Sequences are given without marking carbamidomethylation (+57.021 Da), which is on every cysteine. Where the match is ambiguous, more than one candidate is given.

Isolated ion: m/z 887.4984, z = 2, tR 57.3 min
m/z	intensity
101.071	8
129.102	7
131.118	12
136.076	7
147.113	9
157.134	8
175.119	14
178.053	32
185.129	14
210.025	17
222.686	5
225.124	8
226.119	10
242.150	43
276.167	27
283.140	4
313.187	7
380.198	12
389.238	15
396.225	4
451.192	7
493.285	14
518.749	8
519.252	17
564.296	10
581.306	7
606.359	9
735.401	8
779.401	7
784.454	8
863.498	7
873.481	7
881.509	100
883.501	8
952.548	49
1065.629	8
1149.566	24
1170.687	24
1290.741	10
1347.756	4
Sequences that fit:
  IQANGPQIAPPNAILEK 99%
Chemical formula: C79H132N22O24
Share of listed intensity explained: 57%
Bonds covered: 11 of 16
Protein match: Ceramide synthase 6 (CERS6, Q6ZMG9)
Location: 69-85
Precursor neutral mass: 1772.982 Da
Residues whose order the peaks leave open: I1-Q2, P11-I14, L15-E16
Peak assignments:
immonium Q	101.071
y1-H2O	129.102
y1	147.113
internal-IA-CO	157.134
internal-IA	185.129
b2-NH3	225.124
internal-PQ	226.119
b2	242.150
internal-GPQ	283.140
b3	313.187
y3	389.238
internal-GPQI	396.225
b6	581.306
internal-PPNAIL	606.359
y7	784.454
y8-H2O	863.498
y8	881.509
y9	952.548
y10	1065.629
y12	1290.741
y13	1347.756

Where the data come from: The sample originates from Homo sapiens. Sample conditions: material: colon tissue; method: LC-MS/MS, Q Exactive HF. Fragmentation technique: HCD.